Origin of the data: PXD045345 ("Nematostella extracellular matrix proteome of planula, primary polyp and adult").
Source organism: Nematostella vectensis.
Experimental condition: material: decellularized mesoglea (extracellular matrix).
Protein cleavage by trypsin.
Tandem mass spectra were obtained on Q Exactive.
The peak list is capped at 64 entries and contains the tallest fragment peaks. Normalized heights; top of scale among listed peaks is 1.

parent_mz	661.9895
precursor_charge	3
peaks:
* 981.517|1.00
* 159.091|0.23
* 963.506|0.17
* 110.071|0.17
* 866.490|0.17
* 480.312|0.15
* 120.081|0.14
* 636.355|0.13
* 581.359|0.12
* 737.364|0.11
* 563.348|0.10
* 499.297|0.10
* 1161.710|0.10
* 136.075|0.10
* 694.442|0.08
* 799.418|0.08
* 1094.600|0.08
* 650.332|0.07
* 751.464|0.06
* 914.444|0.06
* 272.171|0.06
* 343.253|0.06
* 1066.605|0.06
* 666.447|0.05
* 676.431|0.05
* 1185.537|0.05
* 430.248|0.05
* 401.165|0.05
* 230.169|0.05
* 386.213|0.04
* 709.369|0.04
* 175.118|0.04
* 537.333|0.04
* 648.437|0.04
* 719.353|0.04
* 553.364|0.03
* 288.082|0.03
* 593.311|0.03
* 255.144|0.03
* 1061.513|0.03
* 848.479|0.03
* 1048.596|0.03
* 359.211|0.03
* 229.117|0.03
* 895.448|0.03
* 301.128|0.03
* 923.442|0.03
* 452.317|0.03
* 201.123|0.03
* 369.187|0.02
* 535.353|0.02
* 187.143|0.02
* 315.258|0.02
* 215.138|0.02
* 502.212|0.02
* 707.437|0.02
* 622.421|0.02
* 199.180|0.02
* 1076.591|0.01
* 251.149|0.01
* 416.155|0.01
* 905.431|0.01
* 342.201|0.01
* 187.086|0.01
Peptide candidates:
- (+229.16)-EAYGSWFDYHLNPR (confidence 99%)
Modified residues: a TMT 6/10/11-plex tag on the N-terminus
Chemical formula: C90[13C]4H127N22[15N]O25
Monoisotopic mass: 1982.9478 Da
Share of listed intensity explained: 38%
Cleavages seen: 13 of 13
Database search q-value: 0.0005
Protein's organism: Nematostella vectensis
Precursor neutral mass: 1982.947 Da
Order not fixed by the main ion series: none
Annotated peaks: {"110.071": "imm H", "120.081": "imm F", "136.075": "imm Y", "159.091": "imm W", "175.118": "y1", "230.169": "tag ion", "255.144": "y2-NH3", "272.171": "y2", "359.211": "b1", "369.187": "y3-NH3", "386.213": "y3", "416.155": "int DYH", "430.248": "b2", "499.297": "y4", "593.311": "b3", "636.355": "y5", "650.332": "b4", "709.369": "a5", "719.353": "b5-H2O", "737.364": "b5", "799.418": "y6", "895.448": "a6", "914.444": "y7", "923.442": "b6", "1061.513": "y8", "1185.537": "b8"}